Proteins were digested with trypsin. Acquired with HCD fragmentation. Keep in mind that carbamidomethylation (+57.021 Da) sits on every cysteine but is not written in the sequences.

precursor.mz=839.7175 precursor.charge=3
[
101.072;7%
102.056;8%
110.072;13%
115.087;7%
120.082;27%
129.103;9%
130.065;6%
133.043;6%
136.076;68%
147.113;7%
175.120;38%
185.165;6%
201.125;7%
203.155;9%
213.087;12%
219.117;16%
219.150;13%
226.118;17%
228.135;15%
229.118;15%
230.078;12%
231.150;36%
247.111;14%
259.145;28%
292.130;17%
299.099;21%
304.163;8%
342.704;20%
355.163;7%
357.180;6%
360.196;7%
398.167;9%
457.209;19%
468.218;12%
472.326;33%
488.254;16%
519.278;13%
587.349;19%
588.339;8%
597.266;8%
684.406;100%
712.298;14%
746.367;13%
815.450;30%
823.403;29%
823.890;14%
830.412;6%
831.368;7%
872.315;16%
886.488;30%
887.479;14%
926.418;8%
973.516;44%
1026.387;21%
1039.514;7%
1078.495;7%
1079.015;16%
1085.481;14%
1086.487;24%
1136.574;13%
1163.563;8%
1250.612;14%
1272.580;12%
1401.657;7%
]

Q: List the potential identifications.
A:
* AGGGPQEDCPGPGSGGYSAMPDAIIR (firm, 99%)

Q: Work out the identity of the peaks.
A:
- 101.07: a2
- 102.06: E immonium
- 133.04: C(cam) immonium
- 136.08: Y immonium
- 175.12: y1
- 213.09: int(PD)
- 226.12: int(PQ)
- 342.70: y6²⁺
- 355.16: int(PQE)
- 468.22: b6
- 472.33: y4
- 587.35: y5
- 597.27: b7
- 684.41: y6
- 712.30: b8
- 746.37: y15²⁺
- 815.45: y7
- 823.40: y17²⁺
- 872.32: b9
- 886.49: y8
- 973.52: y9
- 1026.39: b11
- 1136.57: y10
- 1250.61: y12

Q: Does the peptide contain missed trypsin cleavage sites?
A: Missed sites: 0.

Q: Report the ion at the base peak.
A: m/z 684.406 is identified as y6, representing the last 6 residues (PDAIIR), charge 1+.